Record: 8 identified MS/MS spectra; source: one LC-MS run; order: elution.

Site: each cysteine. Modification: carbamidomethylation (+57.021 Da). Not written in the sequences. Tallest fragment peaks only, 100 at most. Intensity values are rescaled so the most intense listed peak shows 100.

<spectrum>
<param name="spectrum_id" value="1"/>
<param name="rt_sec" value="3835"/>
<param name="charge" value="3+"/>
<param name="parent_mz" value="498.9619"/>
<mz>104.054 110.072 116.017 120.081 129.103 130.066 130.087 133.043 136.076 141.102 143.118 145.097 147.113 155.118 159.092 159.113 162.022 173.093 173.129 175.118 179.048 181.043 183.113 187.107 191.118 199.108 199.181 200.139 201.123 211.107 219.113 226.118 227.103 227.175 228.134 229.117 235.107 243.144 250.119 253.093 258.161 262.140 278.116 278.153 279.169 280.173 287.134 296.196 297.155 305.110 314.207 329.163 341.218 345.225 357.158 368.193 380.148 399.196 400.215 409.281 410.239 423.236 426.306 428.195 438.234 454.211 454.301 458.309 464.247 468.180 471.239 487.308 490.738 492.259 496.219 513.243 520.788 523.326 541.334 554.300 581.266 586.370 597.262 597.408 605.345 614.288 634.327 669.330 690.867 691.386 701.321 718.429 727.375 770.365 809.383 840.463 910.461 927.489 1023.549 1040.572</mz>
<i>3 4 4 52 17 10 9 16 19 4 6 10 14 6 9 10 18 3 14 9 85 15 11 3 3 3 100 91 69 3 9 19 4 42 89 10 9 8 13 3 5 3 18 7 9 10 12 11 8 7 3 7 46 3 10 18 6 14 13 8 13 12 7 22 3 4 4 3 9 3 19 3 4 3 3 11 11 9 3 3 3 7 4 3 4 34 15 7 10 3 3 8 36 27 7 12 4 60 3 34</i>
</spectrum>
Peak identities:
  147.113 y1 +K
  262.140 y2 +D
  399.196 y3 +H
  513.243 y4 +N
  614.288 y5 +T
  727.375 y6 +I
  840.463 y7 +I
  927.489 y8 +S
  464.247 y8 2+
  1040.572 y9 +I
  520.788 y9 2+
  423.236 y11 3+ +NI
  227.175 b2 +IL
  341.218 b3 +N
  454.301 b4 +I
  129.103 y1-H2O
  130.087 y1-NH3
  496.219 y4-NH3
  597.262 y5-NH3
  910.461 y8-NH3
  1023.549 y9-NH3
  199.181 a2
  426.306 a4
  296.196 int. IIS-H2O
  314.207 int. IIS
  468.180 int. TNHD
  110.072 Imm-H
Possible sequences:
  ILNIISIITNHDK picked at isotope +1 | confident
Intensity explained: 35%; Bond coverage: 11 of 12; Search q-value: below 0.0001; Residues the ladder does not order: none

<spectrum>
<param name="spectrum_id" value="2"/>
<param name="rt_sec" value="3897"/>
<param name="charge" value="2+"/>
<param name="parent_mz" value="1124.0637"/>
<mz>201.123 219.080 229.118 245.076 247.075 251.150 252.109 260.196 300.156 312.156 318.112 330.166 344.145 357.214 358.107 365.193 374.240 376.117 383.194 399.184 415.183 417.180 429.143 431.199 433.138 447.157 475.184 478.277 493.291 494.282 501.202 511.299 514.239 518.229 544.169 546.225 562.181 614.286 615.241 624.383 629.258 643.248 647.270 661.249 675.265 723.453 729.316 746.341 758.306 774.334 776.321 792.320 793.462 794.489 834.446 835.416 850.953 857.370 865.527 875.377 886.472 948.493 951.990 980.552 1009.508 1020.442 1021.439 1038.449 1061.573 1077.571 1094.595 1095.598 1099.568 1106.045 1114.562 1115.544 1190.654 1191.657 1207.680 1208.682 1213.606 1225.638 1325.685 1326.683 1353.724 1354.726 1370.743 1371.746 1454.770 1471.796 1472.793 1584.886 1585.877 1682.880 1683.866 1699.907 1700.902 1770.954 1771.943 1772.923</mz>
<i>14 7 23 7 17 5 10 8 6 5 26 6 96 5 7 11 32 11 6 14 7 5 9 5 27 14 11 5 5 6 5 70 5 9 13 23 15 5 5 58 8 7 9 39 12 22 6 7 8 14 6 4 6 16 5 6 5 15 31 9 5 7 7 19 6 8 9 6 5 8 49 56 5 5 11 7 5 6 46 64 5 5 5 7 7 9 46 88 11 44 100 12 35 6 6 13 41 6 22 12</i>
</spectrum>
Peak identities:
  260.196 y2 +LK
  374.240 y3 +N
  511.299 y4 +H
  624.383 y5 +L
  723.453 y6 +V
  794.489 y7 +A
  865.527 y8 +A
  980.552 y9 +D
  1094.595 y10 +N
  1207.680 y11 +L
  1370.743 y12 +Y
  1471.796 y13 +T
  1584.886 y14 +L
  1699.907 y15 +D
  1770.954 y16 +A
  229.118 b2 +VE
  344.145 b3 +D
  475.184 b4 +M
  546.225 b5 +A
  661.249 b6 +D
  774.334 b7 +L
  875.377 b8 +T
  1038.449 b9 +Y
  357.214 y3-NH3
  493.291 y4-H2O
  1077.571 y10-NH3
  1190.654 y11-NH3
  1353.724 y12-NH3
  1454.770 y13-NH3
  1682.880 y15-NH3
  857.370 b8-H2O
  1020.442 b9-H2O
  201.123 a2
  518.229 a5
  746.341 a7
  219.080 int. DM-CO
  245.076 int. ED
  247.075 int. DM
  251.150 int. LH
  252.109 int. HN
  300.156 int. ADL
  312.156 int. DLT-H2O
  318.112 int. DMA
  330.166 int. DLT
  358.107 int. EDM-H2O
  365.193 int. LHN
  376.117 int. EDM
  431.199 int. MADL
  433.138 int. DMAD
  447.157 int. EDMA
  478.277 int. LHNL
  1021.439 b9-H2O 13C
  1095.598 y10 13C
  1191.657 y11-NH3 13C
  1208.682 y11 13C
  1354.726 y12-NH3 13C
  1371.746 y12 13C
  1472.793 y13 13C
  1585.877 y14 13C
  1700.902 y15 13C
  1771.943 y16 13C
Possible sequences:
  VEDMADLTYLNDAAVLHNLK picked at isotope +2 | confident
Intensity explained: 84%; Bond coverage: 17 of 19; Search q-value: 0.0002; Residues the ladder does not order: V1-E2, L19-K20

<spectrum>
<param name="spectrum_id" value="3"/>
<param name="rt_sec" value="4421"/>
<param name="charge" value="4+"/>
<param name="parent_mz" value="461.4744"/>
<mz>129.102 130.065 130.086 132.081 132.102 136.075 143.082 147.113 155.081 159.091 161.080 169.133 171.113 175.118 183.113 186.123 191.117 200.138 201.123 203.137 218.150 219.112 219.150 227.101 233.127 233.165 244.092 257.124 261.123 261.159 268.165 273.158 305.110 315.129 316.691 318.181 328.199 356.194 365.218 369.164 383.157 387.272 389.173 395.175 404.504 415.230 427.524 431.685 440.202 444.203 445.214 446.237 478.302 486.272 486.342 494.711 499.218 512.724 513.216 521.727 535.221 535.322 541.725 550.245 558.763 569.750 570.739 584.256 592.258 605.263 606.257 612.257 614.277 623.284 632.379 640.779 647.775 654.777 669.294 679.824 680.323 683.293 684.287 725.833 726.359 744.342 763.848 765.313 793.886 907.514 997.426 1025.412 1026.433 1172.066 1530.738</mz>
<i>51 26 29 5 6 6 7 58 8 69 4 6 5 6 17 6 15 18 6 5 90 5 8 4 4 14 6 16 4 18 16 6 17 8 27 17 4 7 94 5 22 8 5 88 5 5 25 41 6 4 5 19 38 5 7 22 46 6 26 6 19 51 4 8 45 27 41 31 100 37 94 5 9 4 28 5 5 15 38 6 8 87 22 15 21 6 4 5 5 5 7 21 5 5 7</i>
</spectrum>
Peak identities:
  147.113 y1 +K
  218.150 y2 +A
  365.218 y3 +F
  183.113 y3 2+
  478.302 y4 +L
  535.322 y5 +G
  268.165 y5 2+
  632.379 y6 +P
  316.691 y6 2+
  623.284 y10 2+
  679.824 y11 2+ +I
  744.342 y12 2+ +E
  793.886 y13 2+ +V
  143.082 b2 +AA
  257.124 b3 +N
  356.194 b4 +V
  765.313 b7 +EIE(ca)
  1025.412 b9 +PY
  129.102 y1-H2O
  130.086 y1-NH3
  200.138 y2-H2O
  201.123 y2-NH3
  614.277 y10-H2O 2+
  328.199 a4
  997.426 a9
  318.181 int. GLF
  486.272 int. PGLFA
  136.075 Imm-Y
  159.091 Imm-W
  680.323 y11 2+ 13C
Possible sequences:
  AANVEIEPYWPGLFAK with a calcium ion in place of two protons (+37.947 Da) (unlocalised) | probable

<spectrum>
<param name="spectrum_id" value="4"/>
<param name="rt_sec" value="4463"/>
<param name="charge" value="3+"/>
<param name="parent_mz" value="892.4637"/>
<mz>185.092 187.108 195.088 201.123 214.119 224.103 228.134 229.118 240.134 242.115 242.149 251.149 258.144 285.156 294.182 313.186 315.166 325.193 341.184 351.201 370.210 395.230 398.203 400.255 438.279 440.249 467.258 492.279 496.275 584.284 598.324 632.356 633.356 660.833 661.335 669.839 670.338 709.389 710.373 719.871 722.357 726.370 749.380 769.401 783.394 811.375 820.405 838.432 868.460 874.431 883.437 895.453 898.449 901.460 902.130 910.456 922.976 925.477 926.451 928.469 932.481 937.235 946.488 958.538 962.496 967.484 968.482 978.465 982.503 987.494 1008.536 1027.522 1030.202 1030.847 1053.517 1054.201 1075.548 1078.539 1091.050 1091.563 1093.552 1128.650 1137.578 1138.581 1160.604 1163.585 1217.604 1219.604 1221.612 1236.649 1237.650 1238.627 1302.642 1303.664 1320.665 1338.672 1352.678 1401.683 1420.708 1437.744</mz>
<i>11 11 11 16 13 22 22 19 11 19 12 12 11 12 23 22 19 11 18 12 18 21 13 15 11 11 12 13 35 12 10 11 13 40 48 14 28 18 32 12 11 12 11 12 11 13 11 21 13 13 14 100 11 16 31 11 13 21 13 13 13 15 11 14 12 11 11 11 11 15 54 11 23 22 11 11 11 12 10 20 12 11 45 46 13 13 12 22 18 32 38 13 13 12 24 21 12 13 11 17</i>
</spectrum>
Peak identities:
  294.182 y2 +FK
  395.230 y3 +T
  496.275 y4 +T
  709.389 y6 +NV
  838.432 y7 +E
  895.453 y8 +G
  1008.536 y9 +L
  1137.578 y10 +E
  1236.649 y11 +V
  1338.672 b13
  669.839 b13 2+
  1437.744 b14 +V
  492.279 b5-H2O
  1219.604 b12-H2O
  1320.665 b13-H2O
  660.833 b13-H2O 2+
  710.373 b14-H2O 2+
  240.134 int. GTV-H2O
  258.144 int. GTV
  315.166 int. NVT
  661.335 b13-H2O 2+ 13C
  670.338 b13 2+ 13C
  1138.581 y10 13C
  1237.650 y11 13C
Possible sequences:
  EGPLILGHEFSGTVVELGENVTTFK picked at isotope +2 | confident
Intensity explained: 41%; Bond coverage: 10 of 24; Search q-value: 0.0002; Residues the ladder does not order: E1-T13, N20-V21, F24-K25

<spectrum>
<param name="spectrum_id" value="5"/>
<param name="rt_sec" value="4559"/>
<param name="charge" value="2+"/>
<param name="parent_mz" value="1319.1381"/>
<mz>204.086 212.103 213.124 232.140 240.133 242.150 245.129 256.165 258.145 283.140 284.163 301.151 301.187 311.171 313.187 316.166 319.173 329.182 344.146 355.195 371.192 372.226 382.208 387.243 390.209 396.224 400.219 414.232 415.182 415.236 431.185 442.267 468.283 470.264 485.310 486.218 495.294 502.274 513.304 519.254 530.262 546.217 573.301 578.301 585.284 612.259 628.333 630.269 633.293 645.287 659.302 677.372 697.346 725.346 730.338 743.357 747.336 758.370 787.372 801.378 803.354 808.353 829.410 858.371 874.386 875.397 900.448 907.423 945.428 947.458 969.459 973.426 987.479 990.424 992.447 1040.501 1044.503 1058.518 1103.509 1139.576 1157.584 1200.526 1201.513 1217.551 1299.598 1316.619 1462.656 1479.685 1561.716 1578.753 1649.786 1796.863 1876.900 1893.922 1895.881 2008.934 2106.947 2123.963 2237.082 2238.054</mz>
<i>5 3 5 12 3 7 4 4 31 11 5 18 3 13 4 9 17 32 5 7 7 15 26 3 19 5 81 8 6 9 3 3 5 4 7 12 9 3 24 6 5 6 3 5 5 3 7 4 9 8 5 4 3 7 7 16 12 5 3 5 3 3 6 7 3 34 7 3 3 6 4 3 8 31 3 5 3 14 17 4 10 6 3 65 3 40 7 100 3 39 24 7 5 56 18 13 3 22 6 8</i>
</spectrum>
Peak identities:
  232.140 y2 +GR
  319.173 y3 +S
  390.209 y4 +A
  519.254 y5 +E
  633.293 y6 +N
  747.336 y7 +N
  875.397 y8 +Q
  990.424 y9 +D
  1103.509 y10 +L
  1217.551 y11 +N
  1316.619 y12 +V
  1479.685 y13 +Y
  1578.753 y14 +V
  1649.786 y15 +A
  1796.863 y16 +F
  1893.922 y17 +P
  947.458 y17 2+
  2008.934 y18 +D
  2123.963 y19 +D
  258.145 b3 +SAV
  329.182 b4 +A
  400.219 b5 +A
  513.304 b6 +I
  628.333 b7 +D
  743.357 b8 +D
  987.479 b10 +PF
  1058.518 b11 +A
  1157.584 b12 +V
  858.371 y8-NH3
  1200.526 y11-NH3
  1299.598 y12-NH3
  1462.656 y13-NH3
  1561.716 y14-NH3
  2106.947 y19-NH3
  240.133 b3-H2O
  311.171 b4-H2O
  382.208 b5-H2O
  495.294 b6-H2O
  725.346 b8-H2O
  969.459 b10-H2O
  1040.501 b11-H2O
  1139.576 b12-H2O
  301.187 a4
  372.226 a5
  485.310 a6
  242.150 int. AVA
  245.129 int. PF
  256.165 int. AAI
  313.187 int. AVAA
  316.166 int. PFA
  344.146 int. IDD
  371.192 int. AAID
  415.182 int. AIDD
  415.236 int. PFAV
  578.301 int. PFAVY
Possible sequences:
  SAVAAIDDPFAVYVNLDQNNEASGR picked at isotope +1 | confident
Intensity explained: 79%; Bond coverage: 21 of 24; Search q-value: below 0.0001; Residues the ladder does not order: S1-V3, G24-R25

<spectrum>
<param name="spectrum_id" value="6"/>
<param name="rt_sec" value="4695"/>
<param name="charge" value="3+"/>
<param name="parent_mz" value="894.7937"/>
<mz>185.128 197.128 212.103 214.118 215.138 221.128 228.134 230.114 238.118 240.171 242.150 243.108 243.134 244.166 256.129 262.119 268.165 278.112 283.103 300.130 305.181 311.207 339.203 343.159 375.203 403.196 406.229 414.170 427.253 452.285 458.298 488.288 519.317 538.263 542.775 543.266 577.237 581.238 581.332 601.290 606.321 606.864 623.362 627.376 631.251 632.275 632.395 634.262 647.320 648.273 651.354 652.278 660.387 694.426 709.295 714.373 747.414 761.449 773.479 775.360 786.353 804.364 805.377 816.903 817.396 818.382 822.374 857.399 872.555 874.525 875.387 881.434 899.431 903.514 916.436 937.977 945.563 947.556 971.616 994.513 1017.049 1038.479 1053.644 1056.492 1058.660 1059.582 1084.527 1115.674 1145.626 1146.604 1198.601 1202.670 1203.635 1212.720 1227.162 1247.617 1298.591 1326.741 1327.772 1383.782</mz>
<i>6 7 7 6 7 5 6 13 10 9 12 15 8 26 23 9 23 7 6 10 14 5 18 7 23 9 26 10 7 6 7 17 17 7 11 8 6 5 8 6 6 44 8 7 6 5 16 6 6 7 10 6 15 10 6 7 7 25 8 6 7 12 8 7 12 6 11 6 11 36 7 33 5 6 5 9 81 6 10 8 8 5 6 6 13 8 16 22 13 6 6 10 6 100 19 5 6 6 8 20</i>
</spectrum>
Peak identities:
  305.181 y3 +SAK
  406.229 y4 +T
  519.317 y5 +L
  632.395 y6 +I
  761.449 y7 +E
  874.525 y8 +L
  945.563 y9 +A
  1058.660 y10 +I
  1115.674 y11 +G
  1212.720 y12 +P
  606.864 y12 2+
  1326.741 y13 +N
  1383.782 y14 +G
  581.238 b5
  652.278 b6 +A
  709.295 b7 +G
  822.374 b8 +L
  1056.492 b10 +AY
  1298.591 b12 +NQ
  747.414 y15-H2O 2+
  256.129 b3-H2O
  403.196 b4-H2O
  634.262 b6-H2O
  804.364 b8-H2O
  1038.479 b10-H2O
  185.128 int. LA
  197.128 int. LT-H2O
  212.103 int. NP
  215.138 int. LT
  242.150 int. AGL
  243.108 int. NQ
  243.134 int. LE
  268.165 int. PGI
  278.112 int. YN
  300.130 int. NQG
  339.203 int. PGIA
  414.170 int. NQGN
  427.253 int. IALE
  452.285 int. PGIAL
  581.332 int. PGIALE
Possible sequences:
  ATTFCAGLAYNQGNPGIALEILTSAK picked at isotope +1 | confident
Intensity explained: 55%; Bond coverage: 17 of 25; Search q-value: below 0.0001; Residues the ladder does not order: A1-C5, A9-Y10, N11-Q12, S24-K26

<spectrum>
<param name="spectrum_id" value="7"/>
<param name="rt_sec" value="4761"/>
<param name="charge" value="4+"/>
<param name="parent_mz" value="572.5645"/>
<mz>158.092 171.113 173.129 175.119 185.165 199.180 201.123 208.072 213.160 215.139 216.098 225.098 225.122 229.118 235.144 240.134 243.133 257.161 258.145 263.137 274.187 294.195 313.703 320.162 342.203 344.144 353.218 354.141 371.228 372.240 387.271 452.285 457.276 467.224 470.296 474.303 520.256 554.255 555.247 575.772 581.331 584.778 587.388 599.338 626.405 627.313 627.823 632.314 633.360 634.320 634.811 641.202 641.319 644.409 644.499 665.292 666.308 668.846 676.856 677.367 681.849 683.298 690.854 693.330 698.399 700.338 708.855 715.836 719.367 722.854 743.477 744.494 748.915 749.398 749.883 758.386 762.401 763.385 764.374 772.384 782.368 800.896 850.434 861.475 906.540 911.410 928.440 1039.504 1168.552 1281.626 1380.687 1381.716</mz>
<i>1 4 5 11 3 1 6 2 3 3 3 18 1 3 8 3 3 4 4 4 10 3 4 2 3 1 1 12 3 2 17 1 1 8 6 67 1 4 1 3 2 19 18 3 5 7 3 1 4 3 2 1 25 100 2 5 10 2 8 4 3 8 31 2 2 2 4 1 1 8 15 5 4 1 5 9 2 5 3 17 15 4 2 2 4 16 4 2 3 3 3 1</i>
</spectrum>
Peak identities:
  175.119 y1 +R
  274.187 y2 +V
  387.271 y3 +L
  474.303 y4 +S
  587.388 y5 +L
  294.195 y5 2+
  644.409 y6 +G
  743.477 y7 +V
  372.240 y7 2+
  906.540 y8 +Y
  225.098 b2 +SH
  354.141 b3 +E
  467.224 b4 +L
  554.255 b5 +S
  683.298 b6 +E
  782.368 b7 +V
  911.410 b8 +E
  1039.504 b9 +K
  520.256 b9 2+
  1168.552 b10 +E
  584.778 b10 2+
  1281.626 b11 +L
  641.319 b11 2+
  690.854 b12 2+ +V
  772.384 b13 2+ +Y
  850.434 b15 2+ +VG
  158.092 y1-NH3
  257.161 y2-NH3
  457.276 y4-NH3
  313.703 y6-H2O 2+
  665.292 b6-H2O
  575.772 b10-H2O 2+
  632.314 b11-H2O 2+
  681.849 b12-H2O 2+
  763.385 b13-H2O 2+
  171.113 int. GL
  173.129 int. LS-CO
  185.165 int. LV-CO
  201.123 int. LS
  213.160 int. LV
  215.139 int. EL-CO
  225.122 int. EL-H2O
  229.118 int. EV
  235.144 int. VY-CO
  240.134 int. EK-H2O
  243.133 int. EL
  258.145 int. EK
  263.137 int. VY
  320.162 int. YVG
  342.203 int. ELV
  353.218 int. KEL-H2O
  371.228 int. KEL
  470.296 int. KELV
Possible sequences:
  SHELSEVEKELVYVGLSLVR picked at isotope +1 | confident
Intensity explained: 80%; Bond coverage: 18 of 19; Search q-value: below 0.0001; Residues the ladder does not order: S1-H2

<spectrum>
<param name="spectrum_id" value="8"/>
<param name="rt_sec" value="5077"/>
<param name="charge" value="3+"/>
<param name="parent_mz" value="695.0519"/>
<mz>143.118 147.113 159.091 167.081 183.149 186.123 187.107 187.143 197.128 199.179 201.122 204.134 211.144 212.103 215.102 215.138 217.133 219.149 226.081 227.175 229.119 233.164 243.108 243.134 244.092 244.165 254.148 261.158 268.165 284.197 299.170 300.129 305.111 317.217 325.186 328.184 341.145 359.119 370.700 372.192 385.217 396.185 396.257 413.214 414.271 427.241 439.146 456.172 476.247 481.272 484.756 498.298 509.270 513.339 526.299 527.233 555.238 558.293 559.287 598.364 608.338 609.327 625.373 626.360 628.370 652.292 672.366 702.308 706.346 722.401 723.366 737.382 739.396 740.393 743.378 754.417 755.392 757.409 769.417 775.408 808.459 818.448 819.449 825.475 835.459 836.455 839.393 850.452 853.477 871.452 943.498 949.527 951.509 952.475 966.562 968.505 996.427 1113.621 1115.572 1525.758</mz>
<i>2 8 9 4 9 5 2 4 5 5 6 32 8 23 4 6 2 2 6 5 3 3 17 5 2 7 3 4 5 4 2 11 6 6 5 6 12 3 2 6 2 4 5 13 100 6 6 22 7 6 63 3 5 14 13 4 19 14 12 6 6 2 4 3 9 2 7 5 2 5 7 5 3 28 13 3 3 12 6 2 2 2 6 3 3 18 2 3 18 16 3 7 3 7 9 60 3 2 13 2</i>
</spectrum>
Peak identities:
  147.113 y1 +K
  204.134 y2 +G
  317.217 y3 +I
  414.271 y4 +P
  513.339 y5 +V
  628.370 y6 +D
  757.409 y7 +E
  871.452 y8 +N
  968.505 y9 +P
  484.756 y9 2+
  1115.572 y10 +F
  558.293 y10 2+
  243.108 b2 +NQ
  300.129 b3 +G
  413.214 b4 +L
  526.299 b5 +L
  625.373 b6 +V
  740.393 b7 +D
  853.477 b8 +L
  966.562 b9 +L
  1113.621 b10 +F
  186.123 y2-H2O
  187.107 y2-NH3
  396.257 y4-H2O
  739.396 y7-H2O
  476.247 y9-NH3 2+
  769.417 y14-H2O 2+
  226.081 b2-NH3
  396.185 b4-NH3
  509.270 b5-NH3
  608.338 b6-NH3
  723.366 b7-NH3
  835.459 b8-H2O
  836.455 b8-NH3
  949.527 b9-NH3
  385.217 a4
  183.149 int. PI-CO
  197.128 int. VP
  199.179 int. LL-CO
  201.122 int. DL-CO
  211.144 int. PI
  212.103 int. PN
  215.102 int. VD
  227.175 int. LL
  229.119 int. DL
  233.164 int. LF-CO
  244.092 int. NE
  261.158 int. LF
  268.165 int. PIG
  284.197 int. GLL
  299.170 int. QGL
  328.184 int. LVD
  341.145 int. PNE
  359.119 int. NED
  456.172 int. PNED
  555.238 int. PNEDV
  652.292 int. PNEDVP
Possible sequences:
  NQGLLVDLLFPNEDVPIGK picked at isotope +2 | confident
Intensity explained: 79%; Bond coverage: 17 of 18; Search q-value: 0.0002; Residues the ladder does not order: N1-Q2

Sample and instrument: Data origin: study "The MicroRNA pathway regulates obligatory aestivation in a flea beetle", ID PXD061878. This sample is of Psylliodes chrysocephalus origin. Recorded for this sample: material: whole body, adult females (pool of 4). Digestion was done with trypsin. Tandem mass spectra were obtained on Q Exactive by means of HCD fragmentation.